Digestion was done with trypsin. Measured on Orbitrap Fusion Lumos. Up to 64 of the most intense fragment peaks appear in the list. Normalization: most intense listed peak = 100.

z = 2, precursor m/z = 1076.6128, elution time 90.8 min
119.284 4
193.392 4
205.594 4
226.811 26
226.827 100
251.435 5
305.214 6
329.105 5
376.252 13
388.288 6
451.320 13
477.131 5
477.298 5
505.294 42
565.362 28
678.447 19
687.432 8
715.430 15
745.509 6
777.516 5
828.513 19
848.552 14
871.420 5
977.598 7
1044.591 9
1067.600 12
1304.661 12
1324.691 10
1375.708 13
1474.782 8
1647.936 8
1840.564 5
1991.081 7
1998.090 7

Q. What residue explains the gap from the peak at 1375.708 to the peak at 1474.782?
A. Observed difference: 99.074. Matching residue: valine (V). Residue mass: 99.068.

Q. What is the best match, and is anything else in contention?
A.
  (+304.21)-AEPLISEMEAVINK(+304.21) | very strong

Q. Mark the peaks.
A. y1 at 451.320; y2 at 565.362; y3 at 678.447; y4 at 777.516; y5 at 848.552; y6 at 977.598; y12 at 1647.936; b1 at 376.252; b2 at 505.294; b4 at 715.430; b5 at 828.513; b7 at 1044.591; b9 at 1304.661; b10 at 1375.708; b11 at 1474.782; a2 at 477.298; a4 at 687.432; precursor-H2O 2+ at 1067.600; tag ion at 305.214

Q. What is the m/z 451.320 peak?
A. m/z 451.320 is due to y1, that is, the last residue (K), charge 1+.

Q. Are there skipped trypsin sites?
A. Zero missed sites.

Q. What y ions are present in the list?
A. y1, y2, y3, y4, y5, y6 and y12.

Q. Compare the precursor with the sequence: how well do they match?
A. The m/z calculates to 1076.6126, so the error is +0.2 ppm.